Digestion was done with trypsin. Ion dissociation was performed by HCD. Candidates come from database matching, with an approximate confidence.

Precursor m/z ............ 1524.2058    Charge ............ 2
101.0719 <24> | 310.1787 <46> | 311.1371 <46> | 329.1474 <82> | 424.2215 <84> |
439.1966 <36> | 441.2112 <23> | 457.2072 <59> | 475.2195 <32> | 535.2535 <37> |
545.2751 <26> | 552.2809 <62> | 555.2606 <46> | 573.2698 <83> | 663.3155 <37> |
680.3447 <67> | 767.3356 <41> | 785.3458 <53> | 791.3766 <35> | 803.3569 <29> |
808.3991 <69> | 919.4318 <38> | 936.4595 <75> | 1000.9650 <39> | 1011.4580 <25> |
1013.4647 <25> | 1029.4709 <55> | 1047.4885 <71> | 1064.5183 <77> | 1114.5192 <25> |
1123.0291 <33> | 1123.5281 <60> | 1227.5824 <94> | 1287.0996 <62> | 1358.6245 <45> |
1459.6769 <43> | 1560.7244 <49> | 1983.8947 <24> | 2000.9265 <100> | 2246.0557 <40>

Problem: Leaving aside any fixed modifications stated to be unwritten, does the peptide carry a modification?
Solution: No, none to report.

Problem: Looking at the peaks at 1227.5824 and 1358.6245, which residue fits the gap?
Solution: With a residue mass of 131.0405, methionine (M) matches the gap of 131.0421.

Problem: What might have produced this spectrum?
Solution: STQGTPSGSPFPSQQTTMYQQQQQNYK (0.99)

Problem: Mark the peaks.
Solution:
Q immonium	101.0719
y2	310.1787
PSGS internal	329.1474
y3	424.2215
PSQQ internal	441.2112
b5-H2O	457.2072
b5	475.2195
y4-NH3	535.2535
y4	552.2809
PSGSPF internal	573.2698
y5-NH3	663.3155
y5	680.3447
b9-H2O	785.3458
y6-NH3	791.3766
b9	803.3569
y6	808.3991
y7-NH3	919.4318
y7	936.4595
y16++	1000.9650
b11-H2O	1029.4709
b11	1047.4885
y8	1064.5183
y18-NH3++	1114.5192
y18++	1123.0291
y18++ isotope	1123.5281
y9	1227.5824
y22++	1287.0996
y10	1358.6245
y11	1459.6769
y12	1560.7244
b19	1983.8947
y16	2000.9265

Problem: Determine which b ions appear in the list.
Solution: b5, b9, b11 and b19.

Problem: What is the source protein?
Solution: AT-rich interactive domain-containing protein 1A (ARID1A, O14497), residues 1344 to 1370.